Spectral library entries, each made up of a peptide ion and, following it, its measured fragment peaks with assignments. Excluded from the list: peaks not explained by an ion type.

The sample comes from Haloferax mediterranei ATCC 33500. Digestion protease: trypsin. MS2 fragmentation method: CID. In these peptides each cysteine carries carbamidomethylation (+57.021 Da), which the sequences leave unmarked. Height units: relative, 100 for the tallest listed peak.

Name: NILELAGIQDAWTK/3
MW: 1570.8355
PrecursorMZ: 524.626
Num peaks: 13
86.10 100 Imm-L/I
200.14 28 a2
243.13 17 internal LE
248.16 14 y2
341.22 7 b3
374.68 10 y6++
470.26 11 b4
505.27 6 y4
620.31 23 y5
694.38 8 b7-NH3
711.40 9 b7
731.34 7 y6-NH3
748.36 28 y6
ID confidence: 90%

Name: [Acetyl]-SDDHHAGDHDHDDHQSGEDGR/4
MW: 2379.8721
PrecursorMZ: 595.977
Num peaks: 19
110.07 100 Imm-H
130.05 24 b1
232.14 82 y2
347.17 27 y3
374.67 22 y7++
443.19 25 y8++
500.70 23 y9++
502.19 36 y13+++
507.69 21 b9++
508.19 24 b9++ 13C
533.23 20 y5
563.71 35 y20++++
563.97 36 y20++++ 13C
583.23 25 y16+++
591.48 54 prec-H2O++++
591.72 42 prec-NH3++++
591.97 82 prec-NH3++++ 13C
620.26 82 y6
748.32 21 y7
ID confidence: 99%